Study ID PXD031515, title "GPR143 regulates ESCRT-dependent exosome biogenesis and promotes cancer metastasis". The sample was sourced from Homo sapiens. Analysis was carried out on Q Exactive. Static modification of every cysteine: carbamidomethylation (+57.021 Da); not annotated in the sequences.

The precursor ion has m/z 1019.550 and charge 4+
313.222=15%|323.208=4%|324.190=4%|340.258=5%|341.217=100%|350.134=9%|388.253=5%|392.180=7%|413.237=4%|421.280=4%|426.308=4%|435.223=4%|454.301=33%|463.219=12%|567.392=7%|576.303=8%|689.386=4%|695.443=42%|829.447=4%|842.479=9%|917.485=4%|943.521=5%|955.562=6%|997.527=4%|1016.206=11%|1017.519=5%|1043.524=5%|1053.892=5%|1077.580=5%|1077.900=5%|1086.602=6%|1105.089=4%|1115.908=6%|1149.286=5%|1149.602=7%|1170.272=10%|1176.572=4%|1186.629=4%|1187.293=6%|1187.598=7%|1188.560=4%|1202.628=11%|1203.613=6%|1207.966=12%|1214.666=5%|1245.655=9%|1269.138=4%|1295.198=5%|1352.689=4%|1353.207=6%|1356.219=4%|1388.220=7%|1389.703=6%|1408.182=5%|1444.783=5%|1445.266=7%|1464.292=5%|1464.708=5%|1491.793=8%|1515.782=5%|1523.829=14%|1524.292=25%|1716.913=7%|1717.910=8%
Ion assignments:
mz,ion
388.253,y3+
695.443,y6+
842.479,y7+
955.562,y8+
1214.666,y10+
1716.913,y14+
1105.089,y18++
1295.198,y22++
1352.689,y23++
1388.220,y24++
1444.783,y25++
1523.829,y27++
1016.206,y27+++
1053.892,y28+++
1077.580,y29+++
1115.908,y30+++
1170.272,y31+++
1207.966,y32+++
1245.655,y33+++
341.217,b3+
454.301,b4+
567.392,b5+
1086.602,b10+
413.237,y7-NH3++
1356.219,y24-CH4SO++
1491.793,y27-CH4SO++
323.208,b3-H2O+
324.190,b3-NH3+
313.222,a3+
426.308,a4+
340.258,int(LLI)
350.134,int(YDA)
392.180,int(LYD)
421.280,int(PPLI)
463.219,int(LYDA)
1077.900,y29+++ isotope
1353.207,y23++ isotope
1445.266,y25++ isotope
1717.910,y14+ isotope
Top hit: NLLILYDAIGTLADSVGHHLNKPEYIQMLM[Oxidation]PPLIQK (0.98)
Molecular formula: C186H300N46O52S2; Matched intensity: 74%; Cleavages seen: 19 of 35; From protein: Transportin-1 (TNPO1, Q92973); Neutral mass: 4074.171 Da; Stretches of unproven order: N1-L3, S15-H18, H19-K22, P23-I26, Q27-M28, P31-L33, I34-K36